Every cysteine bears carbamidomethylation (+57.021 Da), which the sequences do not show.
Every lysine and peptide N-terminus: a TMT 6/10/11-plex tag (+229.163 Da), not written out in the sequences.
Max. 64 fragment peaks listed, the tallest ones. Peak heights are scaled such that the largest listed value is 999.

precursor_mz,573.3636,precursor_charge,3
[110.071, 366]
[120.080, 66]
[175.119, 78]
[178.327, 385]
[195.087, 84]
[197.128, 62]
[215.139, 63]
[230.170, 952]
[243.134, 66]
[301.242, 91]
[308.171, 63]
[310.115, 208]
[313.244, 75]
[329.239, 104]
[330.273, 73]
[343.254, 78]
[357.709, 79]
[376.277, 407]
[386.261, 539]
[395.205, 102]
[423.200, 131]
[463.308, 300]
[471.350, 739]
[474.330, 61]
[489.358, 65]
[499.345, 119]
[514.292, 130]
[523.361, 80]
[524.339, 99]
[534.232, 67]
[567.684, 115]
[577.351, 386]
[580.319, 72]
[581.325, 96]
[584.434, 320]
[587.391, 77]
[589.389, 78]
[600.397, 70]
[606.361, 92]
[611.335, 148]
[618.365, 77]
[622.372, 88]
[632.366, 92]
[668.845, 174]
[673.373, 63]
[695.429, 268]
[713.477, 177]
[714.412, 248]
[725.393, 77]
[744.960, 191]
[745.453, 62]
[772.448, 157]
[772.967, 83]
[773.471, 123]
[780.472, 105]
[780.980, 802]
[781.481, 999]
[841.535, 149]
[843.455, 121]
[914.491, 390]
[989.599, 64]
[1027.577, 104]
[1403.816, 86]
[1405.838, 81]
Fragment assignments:
ion	m/z
whole tag	230.170
a1	301.242
b1	329.239
y1	376.277
y5^2	523.361
precursor-NH3^3	567.684
y6^2	587.391
y3	589.389
b7^2	622.372
b4	673.373
y8^2	695.429
b5	772.448
Putative peptide: VSEQVKNVK
Confidence: 0.90
PTMs: only the fixed ones | Intensity explained: 21%

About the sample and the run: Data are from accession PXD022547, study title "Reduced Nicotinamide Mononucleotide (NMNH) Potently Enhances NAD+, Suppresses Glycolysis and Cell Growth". Sample species: Homo sapiens. Proteins extracted in 8 M urea, reduced, alkylated, trypsin digested 14 h, TMT sixplex labelled, pooled, desalted, HPLC fractionated; nano-LC-MS/MS on Orbitrap Fusion Lumos in data-dependent acquisition. Sample details: material: cultured cells. The protease used was trypsin. Instrument: Orbitrap Fusion Lumos, HCD.